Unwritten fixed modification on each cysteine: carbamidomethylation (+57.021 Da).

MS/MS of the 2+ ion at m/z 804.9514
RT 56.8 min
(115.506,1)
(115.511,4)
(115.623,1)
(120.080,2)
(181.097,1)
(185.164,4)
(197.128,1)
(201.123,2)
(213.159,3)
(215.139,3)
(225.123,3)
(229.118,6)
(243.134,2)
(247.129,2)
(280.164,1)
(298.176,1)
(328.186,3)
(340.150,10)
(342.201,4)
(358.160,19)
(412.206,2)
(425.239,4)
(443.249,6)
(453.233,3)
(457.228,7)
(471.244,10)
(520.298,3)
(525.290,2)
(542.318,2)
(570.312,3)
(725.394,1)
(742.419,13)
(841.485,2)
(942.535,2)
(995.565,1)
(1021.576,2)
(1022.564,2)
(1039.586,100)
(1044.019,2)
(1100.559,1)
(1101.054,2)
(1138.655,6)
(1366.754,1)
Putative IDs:
1. ELDLVPTVPQASLAR, almost certain, 99%
Elemental formula: C71H121N19O23
Monoisotopic mass: 1607.8883 Da
Mass error: -0.0 ppm
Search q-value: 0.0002
Measured neutral mass: 1607.888 Da
Order not fixed by the main ion series: E1-L2, P9-R15
Identified fragments:
185.164,int(LV-CO)
197.128,int(VP)
201.123,int(TV)
213.159,int(LV)
215.139,a2
225.123,b2-H2O
229.118,int(LD)
243.134,b2
280.164,int(VPT-H2O)
298.176,int(VPT)
328.186,int(DLV)
340.150,b3-H2O
342.201,int(LDL)
358.160,b3
425.239,int(DLVP)
443.249,a4
453.233,b4-H2O
471.244,b4
520.298,y10²⁺
542.318,a5
570.312,b5
725.394,y7-NH3
742.419,y7
841.485,y8
942.535,y9
1021.576,y10-H2O
1022.564,y10-NH3
1039.586,y10
1138.655,y11
1366.754,y13

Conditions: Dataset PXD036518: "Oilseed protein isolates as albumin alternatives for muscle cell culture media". Experimental condition: organism: Glycine max; material: soybean protein isolate; extract: alkaline extraction, acid precipitation, soluble at pH 7.2, ultrafiltration 3 kDa. The digest was prepared with trypsin. Instrument: Orbitrap Exploris 480 (fragmentation by HCD).